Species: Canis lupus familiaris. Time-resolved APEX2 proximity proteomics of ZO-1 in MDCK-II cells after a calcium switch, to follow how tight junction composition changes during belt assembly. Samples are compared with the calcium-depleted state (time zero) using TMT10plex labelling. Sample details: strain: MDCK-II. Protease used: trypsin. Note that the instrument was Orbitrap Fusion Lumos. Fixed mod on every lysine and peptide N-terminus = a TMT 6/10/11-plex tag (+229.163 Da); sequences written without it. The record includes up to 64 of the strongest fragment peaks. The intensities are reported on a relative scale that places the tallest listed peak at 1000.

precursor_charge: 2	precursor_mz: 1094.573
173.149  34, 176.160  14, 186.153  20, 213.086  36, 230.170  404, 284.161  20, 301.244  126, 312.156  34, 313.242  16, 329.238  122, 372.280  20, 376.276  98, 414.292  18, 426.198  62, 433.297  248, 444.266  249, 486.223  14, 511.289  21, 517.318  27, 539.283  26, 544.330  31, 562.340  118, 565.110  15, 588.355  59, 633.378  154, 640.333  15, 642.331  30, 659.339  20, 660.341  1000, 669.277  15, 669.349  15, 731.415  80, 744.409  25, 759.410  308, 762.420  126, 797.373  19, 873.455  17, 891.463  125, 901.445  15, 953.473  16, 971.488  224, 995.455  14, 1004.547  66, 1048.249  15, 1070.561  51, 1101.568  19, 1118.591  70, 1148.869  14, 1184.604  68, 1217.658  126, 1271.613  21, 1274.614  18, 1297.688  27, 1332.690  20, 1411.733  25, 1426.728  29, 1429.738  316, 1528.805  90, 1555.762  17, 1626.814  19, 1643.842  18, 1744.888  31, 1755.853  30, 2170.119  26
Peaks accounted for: 376.276 y1, 433.297 y2, 562.340 y3, 633.378 y4, 762.420 y5, 891.463 y6, 1004.547 y7, 1118.591 y8, 1217.658 y9, 1332.690 y10, 1429.738 y11, 1528.805 y12, 1643.842 y13, 1744.888 y14, 329.238 b1, 444.266 b2, 660.341 b4, 759.410 b5, 971.488 b7, 1070.561 b8, 1184.604 b9, 1297.688 b10, 1426.728 b11, 1555.762 b12, 1626.814 b13, 1755.853 b14, 544.330 y3-H2O, 744.409 y5-H2O, 873.455 y6-H2O, 1101.568 y8-NH3, 1411.733 y11-H2O, 642.331 b4-H2O, 953.473 b7-H2O, 301.244 a1, 517.318 a3, 731.415 a5, 213.086 int PD, 312.156 int DVP, 426.198 int PDVN, 486.223 int NIEE, 539.283 int PDVNI, 230.170 whole tag
Match: VDTDVPDVNIEEAEGK
Estimated confidence: 0.99
Theoretical neutral mass: 2187.1313 Da
Bonds covered: 15 of 15
Measured neutral mass: 2187.131 Da
Order not shown by the fragments: none